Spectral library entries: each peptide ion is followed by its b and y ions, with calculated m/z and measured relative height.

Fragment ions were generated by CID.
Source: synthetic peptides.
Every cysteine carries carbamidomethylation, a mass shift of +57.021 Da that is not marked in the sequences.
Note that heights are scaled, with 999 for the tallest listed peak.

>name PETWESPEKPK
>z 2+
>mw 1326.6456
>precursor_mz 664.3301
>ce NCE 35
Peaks
227.1026=310 [b2]
244.1656=340 [y2]
328.1503=280 [b3]
372.2605=230 [y3]
501.3031=60 [y4]
514.2296=140 [b4]
542.7509=240 [b9^2]
551.2824=749 [y9^2]
591.2773=80 [b10^2]
598.3559=579 [y5]
615.8037=220 [y10^2]
643.2722=340 [b5]
685.3879=999 [y6]
730.3043=280 [b6]
814.4305=659 [y7]
827.3570=20 [b7]
956.3996=290 [b8]
1000.5098=500 [y8]
1084.4945=669 [b9]
1101.5575=849 [y9]
1181.5474=30 [b10]
1230.6001=60 [y10]

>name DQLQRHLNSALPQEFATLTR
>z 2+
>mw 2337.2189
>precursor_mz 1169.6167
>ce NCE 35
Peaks
641.3365=30 [b5]
708.4039=90 [y6]
778.3954=10 [b6]
891.4796=20 [b7]
927.5027=20 [y16^2]
965.5051=10 [y8]
1005.5225=20 [b8]
1032.0371=10 [b18^2]
1048.0740=10 [y18^2]
1062.5579=120 [y9]
1082.5609=20 [b19^2]
1092.5544=20 [b9]
1112.1033=999 [y19^2]
1175.6418=20 [y10]
1246.6790=20 [y11]
1276.6757=90 [b11]
1333.7111=30 [y12]
1447.7540=30 [y13]
1560.8380=20 [y14]
1630.8296=40 [b14]
1697.8970=60 [y15]

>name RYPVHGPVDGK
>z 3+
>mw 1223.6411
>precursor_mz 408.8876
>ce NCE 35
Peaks
204.1343=200 [y2]
320.1717=20 [b2]
327.1795=120 [b5^2]
355.1850=100 [y7^2]
453.7509=20 [b8^2]
511.2643=999 [b9^2]
515.2824=40 [y5]
516.2929=150 [b4]
539.7751=40 [b10^2]
572.3038=120 [y6]
653.3518=40 [b5]
710.3733=10 [b6]

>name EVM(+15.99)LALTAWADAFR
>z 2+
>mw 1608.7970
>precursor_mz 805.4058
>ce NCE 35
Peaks
322.1874=110 [y2]
376.1537=40 [b3]
393.2245=130 [y3]
469.2299=10 [y8^2]
489.2378=70 [b4]
508.2514=470 [y4]
525.7720=30 [y9^2]
560.2748=300 [b5]
561.2905=170 [y10^2]
579.2885=480 [y5]
617.8326=60 [y11^2]
673.3589=390 [b6]
691.3503=190 [y12^2]
740.8845=180 [y13^2]
765.3679=999 [y6]
774.4066=460 [b7]
836.4050=529 [y7]
845.4437=270 [b8]
937.4526=769 [y8]
1031.5231=210 [b9]
1050.5367=519 [y9]
1102.5602=280 [b10]
1121.5739=220 [y10]
1217.5870=70 [b11]
1234.6578=40 [y11]
1288.6241=70 [b12]
1381.6932=30 [y12]
1435.6926=80 [b13]

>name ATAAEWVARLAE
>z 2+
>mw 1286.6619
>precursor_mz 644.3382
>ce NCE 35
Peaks
219.0975=62 [y2]
315.1663=62 [b4]
332.1816=250 [y3]
444.2089=94 [b5]
478.7511=812 [b9^2]
488.2827=343 [y4]
522.7773=31 [y9^2]
535.2931=656 [b10^2]
558.2958=62 [y10^2]
559.3198=406 [y5]
570.8116=62 [b11^2]
608.8196=156 [y11^2]
630.2882=281 [b6]
658.3882=187 [y6]
729.3566=250 [b7]
800.3937=312 [b8]
844.4676=250 [y7]
956.4948=999 [b9]
973.5101=125 [y8]
1069.5789=656 [b10]
1115.5844=31 [y10]

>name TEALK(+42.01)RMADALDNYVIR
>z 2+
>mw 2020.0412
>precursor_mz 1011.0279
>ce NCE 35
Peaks
302.1347=10 [b3]
387.2714=10 [y3]
550.3348=20 [y4]
565.2872=10 [b10^2]
664.3777=609 [y5]
741.4254=50 [b6]
779.4046=40 [y6]
803.9221=10 [y13^2]
817.8958=30 [b14^2]
860.4642=20 [y14^2]
872.4658=40 [b7]
892.4887=30 [y7]
895.9827=320 [y15^2]
943.5030=60 [b8]
960.5040=40 [y16^2]
963.5258=999 [y8]
1058.5299=999 [b9]
1078.5527=60 [y9]
1129.5670=30 [b10]
1149.5898=60 [y10]
1242.6511=30 [b11]
1280.6304=110 [y11]
1357.6780=629 [b12]
1471.7209=30 [b13]
1634.7843=30 [b14]
1733.8527=20 [b15]
1846.9368=60 [b16]

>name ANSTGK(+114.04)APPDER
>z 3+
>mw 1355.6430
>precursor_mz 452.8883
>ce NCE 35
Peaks
175.1190=10 [y1]
186.0873=40 [b2]
273.1194=20 [b3]
304.1616=70 [y2]
307.1506=999 [y5^2]
342.6692=80 [y6^2]
372.6854=170 [b7^2]
374.1670=20 [b4]
419.1885=20 [y3]
421.2118=110 [b8^2]
431.1885=20 [b5]
492.2489=70 [y8^2]
516.2413=260 [y4]
527.2516=60 [b10^2]
542.7727=100 [y9^2]
586.2888=260 [y10^2]
613.2940=370 [y5]
643.3102=30 [y11^2]
673.3264=20 [b6]
684.3311=20 [y6]
744.3635=200 [b7]

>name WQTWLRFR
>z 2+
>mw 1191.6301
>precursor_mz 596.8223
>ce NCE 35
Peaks
175.1190=461 [y1]
315.1452=768 [b2]
322.1874=922 [y2]
389.2296=307 [y5^2]
416.1928=307 [b3]
436.2323=230 [b6^2]
439.7534=922 [y6^2]
478.2885=615 [y3]
503.7827=768 [y7^2]
509.7665=538 [b7^2]
591.3726=461 [y4]
715.3562=154 [b5]
777.4518=461 [y5]
871.4573=999 [b6]
878.4995=999 [y6]
1006.5581=154 [y7]
1018.5258=845 [b7]

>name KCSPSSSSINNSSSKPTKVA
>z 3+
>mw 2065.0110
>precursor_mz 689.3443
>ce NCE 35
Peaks
289.1329=30 [b2]
317.2183=20 [y3]
376.1649=40 [b3]
409.2425=10 [y8^2]
452.7585=20 [y9^2]
509.7800=20 [y10^2]
515.3188=150 [y5]
524.7401=20 [b10^2]
560.2497=20 [b5]
566.8015=40 [y11^2]
581.7615=60 [b11^2]
623.3435=50 [y12^2]
625.2775=70 [b12^2]
643.4138=40 [y6]
647.2817=120 [b6]
666.8595=30 [y13^2]
668.7935=20 [b13^2]
710.3755=30 [y14^2]
712.3095=20 [b14^2]
730.4457=50 [y7]
734.3138=30 [b7]
753.8915=20 [y15^2]
776.3570=30 [b15^2]
797.4076=40 [y16^2]
817.4778=110 [y8]
821.3458=100 [b8]
824.8834=10 [b16^2]
845.9340=320 [y17^2]
875.4072=80 [b17^2]
889.4500=380 [y18^2]
904.5098=70 [y9]
934.4299=120 [b9]
939.4547=420 [b18^2]
969.4653=999 [y19^2]
1018.5527=60 [y10]
1048.4728=60 [b10]
1132.5957=50 [y11]
1162.5157=20 [b11]
1336.5797=10 [b13]
1423.6118=20 [b14]
1551.7068=10 [b15]

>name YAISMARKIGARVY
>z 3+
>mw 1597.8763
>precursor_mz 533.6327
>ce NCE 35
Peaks
182.0812=31 [y1]
235.1077=198 [b2]
254.6475=31 [y4^2]
339.7003=31 [y6^2]
348.1918=62 [b3]
403.7478=10 [y7^2]
435.2238=270 [b4]
437.2507=21 [y3]
461.2524=42 [b8^2]
481.7983=31 [y8^2]
508.2878=21 [y4]
517.3169=83 [y9^2]
517.7944=250 [b9^2]
546.3051=10 [b10^2]
565.3093=177 [y5]
566.2643=62 [b5]
581.8237=687 [b11^2]
582.8372=448 [y10^2]
626.3531=812 [y11^2]
637.3014=10 [b6]
678.3933=125 [y6]
682.8952=999 [y12^2]
709.4084=94 [b13^2]
718.4138=395 [y13^2]
793.4025=10 [b7]
806.4883=10 [y7]
921.4975=31 [b8]

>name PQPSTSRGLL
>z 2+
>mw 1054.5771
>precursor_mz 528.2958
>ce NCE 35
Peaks
226.1186=350 [b2]
415.7402=50 [y8^2]
462.7485=80 [b9^2]
511.2511=30 [b5]
830.4730=999 [y8]

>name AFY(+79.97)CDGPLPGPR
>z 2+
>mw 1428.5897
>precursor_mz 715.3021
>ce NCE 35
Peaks
219.1128=20 [b2]
272.1717=30 [y2]
329.1932=40 [y3]
426.2459=999 [y4]
462.1425=130 [b3]
539.3300=20 [y5]
606.2494=110 [y10^2]
622.1731=60 [b4]
636.3828=130 [y6]
679.7836=50 [y11^2]
693.4042=260 [y7]
737.2001=150 [b5]
794.2215=60 [b6]
808.4312=110 [y8]
891.2743=10 [b7]
968.4619=180 [y9]
1004.3583=579 [b8]
1101.4111=30 [b9]
1158.4326=30 [b10]
1211.4915=150 [y10]
1255.4854=10 [b11]

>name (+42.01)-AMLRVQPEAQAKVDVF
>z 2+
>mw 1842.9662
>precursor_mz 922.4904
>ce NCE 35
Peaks
358.1795=20 [b3]
479.2500=20 [y4]
484.2551=20 [b8^2]
503.7638=10 [y9^2]
514.2806=110 [b4]
519.7737=10 [b9^2]
607.3450=80 [y5]
613.3490=100 [b5]
619.3215=60 [b11^2]
665.8537=20 [y12^2]
678.3821=70 [y6]
683.3690=20 [b12^2]
732.9032=529 [b13^2]
741.4076=909 [b6]
743.9042=40 [y13^2]
790.4167=999 [b14^2]
800.4463=50 [y14^2]
806.4407=30 [y7]
838.4604=40 [b7]
839.9509=210 [b15^2]
865.9666=70 [y15^2]
877.4778=70 [y8]
967.5030=200 [b8]
1038.5400=230 [b9]
1103.5731=120 [y10]
1166.5986=320 [b10]
1231.6317=10 [y11]
1237.6357=380 [b11]
1330.7002=10 [y12]
1365.7307=70 [b12]